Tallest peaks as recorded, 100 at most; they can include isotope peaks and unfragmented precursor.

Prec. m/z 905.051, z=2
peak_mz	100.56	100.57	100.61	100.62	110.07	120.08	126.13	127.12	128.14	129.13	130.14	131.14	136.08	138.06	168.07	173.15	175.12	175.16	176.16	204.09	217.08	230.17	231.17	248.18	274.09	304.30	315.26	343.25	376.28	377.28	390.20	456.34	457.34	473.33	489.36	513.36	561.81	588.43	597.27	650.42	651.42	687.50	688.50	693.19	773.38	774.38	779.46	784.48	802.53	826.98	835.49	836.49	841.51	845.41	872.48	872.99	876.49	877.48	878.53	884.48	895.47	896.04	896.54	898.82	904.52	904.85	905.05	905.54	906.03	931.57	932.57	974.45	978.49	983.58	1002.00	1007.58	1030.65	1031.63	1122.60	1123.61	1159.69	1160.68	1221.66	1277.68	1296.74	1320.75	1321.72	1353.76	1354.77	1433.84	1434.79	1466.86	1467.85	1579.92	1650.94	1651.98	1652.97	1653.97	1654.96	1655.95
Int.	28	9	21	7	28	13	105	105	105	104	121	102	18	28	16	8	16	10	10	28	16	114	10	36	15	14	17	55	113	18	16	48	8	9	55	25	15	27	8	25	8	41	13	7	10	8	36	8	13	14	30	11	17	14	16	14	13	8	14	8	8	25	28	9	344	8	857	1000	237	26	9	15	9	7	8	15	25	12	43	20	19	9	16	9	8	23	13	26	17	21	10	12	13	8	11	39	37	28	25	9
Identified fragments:
905.54 → precursor++ M+1
905.05 → precursor++
130.14 → reporter
230.17 → whole tag
376.28 → y1+
126.13 → reporter
127.12 → reporter
128.14 → reporter
129.13 → reporter
131.14 → reporter
489.36 → y2+
343.25 → b1+
456.34 → b2+
1122.60 → b8+
687.50 → y4+
779.46 → b5+
896.54 → precursor-H2O++ M+1
110.07 → imm(H)
588.43 → y3+
931.57 → y6+
1353.76 → y10+
1030.65 → y7+
513.36 → b3+
896.04 → precursor-H2O++
650.42 → b4+
1320.75 → b10+
1433.84 → b11+
1123.61 → b8+ M+1
1159.69 → y8+
377.28 → y1+ M+1
315.26 → a1+
1354.77 → y10+ M+1
1221.66 → b9+
1007.58 → b7+
561.81 → b8++
878.53 → b6+
688.50 → y4+ M+1
802.53 → y5+
1466.86 → y11+
231.17 → whole tag M+1
932.57 → y6+ M+1
1296.74 → y9+
457.34 → b2+ M+1
651.42 → b4+ M+1
Likeliest peptide: (+229.16)-LLGHEVEDVVIK(+229.16)
ID confidence: 99%
Chemical formula: C77[13C]8H143N17[15N]2O23; Monoisotopic mass: 1808.0813 Da; Bonds covered: 11 of 11; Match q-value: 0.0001; Protein match: Regulator of nonsense transcripts 1 (Upf1, A0A0U1RS25); Protein positions: 451-462; Protein's organism: Rattus norvegicus; Stretches of unproven order: none

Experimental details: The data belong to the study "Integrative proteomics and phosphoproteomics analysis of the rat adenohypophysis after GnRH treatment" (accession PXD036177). organism=Rattus norvegicus. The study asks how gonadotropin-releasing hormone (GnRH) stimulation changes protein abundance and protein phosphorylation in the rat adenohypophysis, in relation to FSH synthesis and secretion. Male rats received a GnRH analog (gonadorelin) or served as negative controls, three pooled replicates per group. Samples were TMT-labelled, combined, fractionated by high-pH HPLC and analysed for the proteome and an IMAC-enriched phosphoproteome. Sample conditions: material: adenohypophysis; multiplexed conditions: negative control and GnRH (gonadorelin) treated. Protein digestion was performed with trypsin. Fragmentation: HCD; instrument: Q Exactive HF.